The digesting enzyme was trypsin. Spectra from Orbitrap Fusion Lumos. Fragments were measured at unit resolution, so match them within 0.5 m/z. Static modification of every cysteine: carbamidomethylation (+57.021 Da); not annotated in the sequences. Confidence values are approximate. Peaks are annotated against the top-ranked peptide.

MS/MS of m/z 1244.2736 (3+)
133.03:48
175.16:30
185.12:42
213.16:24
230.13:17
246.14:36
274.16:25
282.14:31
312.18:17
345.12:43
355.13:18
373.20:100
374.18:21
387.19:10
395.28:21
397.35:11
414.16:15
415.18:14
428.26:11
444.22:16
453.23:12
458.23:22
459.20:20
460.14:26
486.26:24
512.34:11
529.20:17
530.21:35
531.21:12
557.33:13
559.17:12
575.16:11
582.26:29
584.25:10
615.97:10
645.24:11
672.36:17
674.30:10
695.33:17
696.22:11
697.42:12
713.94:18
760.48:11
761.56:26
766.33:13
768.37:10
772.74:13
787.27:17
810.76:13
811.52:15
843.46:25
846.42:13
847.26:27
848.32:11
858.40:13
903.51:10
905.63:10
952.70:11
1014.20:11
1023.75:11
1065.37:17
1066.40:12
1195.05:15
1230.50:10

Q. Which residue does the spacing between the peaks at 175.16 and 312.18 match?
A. The residue mass of histidine (H) is 137.06, which matches the gap of 137.02.

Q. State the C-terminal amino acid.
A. That is arginine (R).

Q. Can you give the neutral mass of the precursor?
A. Applying (m/z − 1.00728) × 3 yields 3729.799 Da.

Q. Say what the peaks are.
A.
* 175.16 = y1 +R
* 312.18 = y2 +H
* 459.20 = y3 +F
* 230.13 = y3++
* 530.21 = y4 +A
* 645.24 = y5 +D
* 847.26 = y7 +SD
* 1065.37 = y8 +W(+31.99)
* 761.56 = y13++
* 846.42 = y15++ +AV
* 952.70 = y17++ +VL
* 1023.75 = y19++ +AA
* 1195.05 = y22++ +TQL
* 858.40 = y24+++ +AL
* 213.16 = b2 +VL
* 373.20 = b3 +C
* 486.26 = b4 +L
* 557.33 = b5 +A
* 672.36 = b6 +D
* 787.27 = b7 +D
* 1230.50 = b11
* 355.13 = b3-H2O
* 905.63 = b17-H2O++
* 185.12 = a2
* 345.12 = a3
* 458.23 = a4
* 374.18 = b3 13C
* 531.21 = y4 13C
* 848.32 = y7 13C
* 1066.40 = y8 13C

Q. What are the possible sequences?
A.
  VLCLADDEQDALTQLAAVLAVGSQALW(+31.99)SDDAFHR	0.90

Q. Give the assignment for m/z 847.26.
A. m/z 847.26 represents y7, namely the last 7 residues (SDDAFHR), charge 1+.

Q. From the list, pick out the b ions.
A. b2, b3, b4, b5, b6, b7 and b11.

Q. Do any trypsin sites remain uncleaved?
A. None were missed.